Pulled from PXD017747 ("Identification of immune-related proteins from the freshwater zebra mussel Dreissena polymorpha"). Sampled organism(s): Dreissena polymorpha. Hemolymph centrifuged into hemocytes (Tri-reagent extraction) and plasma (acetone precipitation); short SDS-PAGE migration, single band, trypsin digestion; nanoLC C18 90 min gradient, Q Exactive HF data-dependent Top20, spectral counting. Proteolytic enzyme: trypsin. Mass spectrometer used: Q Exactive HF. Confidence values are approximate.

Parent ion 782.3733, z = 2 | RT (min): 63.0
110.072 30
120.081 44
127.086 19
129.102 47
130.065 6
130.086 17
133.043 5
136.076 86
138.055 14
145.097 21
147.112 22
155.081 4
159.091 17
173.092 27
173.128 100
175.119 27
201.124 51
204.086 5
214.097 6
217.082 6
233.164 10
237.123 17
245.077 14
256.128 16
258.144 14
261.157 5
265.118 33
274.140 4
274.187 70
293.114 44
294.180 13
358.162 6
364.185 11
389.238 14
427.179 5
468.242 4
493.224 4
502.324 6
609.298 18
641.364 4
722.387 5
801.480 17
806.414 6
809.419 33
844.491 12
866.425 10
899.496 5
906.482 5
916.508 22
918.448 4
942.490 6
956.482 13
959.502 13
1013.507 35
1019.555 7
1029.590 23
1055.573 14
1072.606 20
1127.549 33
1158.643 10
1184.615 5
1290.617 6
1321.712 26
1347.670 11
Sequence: TATYNGFSIYGDVR
Est. probability: 99%
Competing matches: none
Elemental formula: C70H102N18O23
Calculated mass: 1562.7365 Da
Error: -2.9 ppm
Share of listed intensity explained: 37%
Cleavages seen: 10 of 13
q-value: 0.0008
Observed mass: 1562.732 Da
Residues the ladder does not order: T1-A2, Y10-D12
Assignments: Imm-F = 120.081 | Imm-Y = 136.076 | a2 = 145.097 | b2-18 = 155.081 | b2 = 173.092 | y1 = 175.119 | b3-18 = 256.128 | b3 = 274.140 | y2 = 274.187 | int SIY = 364.185 | y5 = 609.298 | y6 = 722.387 | y7 = 809.419 | y8 = 956.482 | y9 = 1013.507 | y10 = 1127.549 | y11 = 1290.617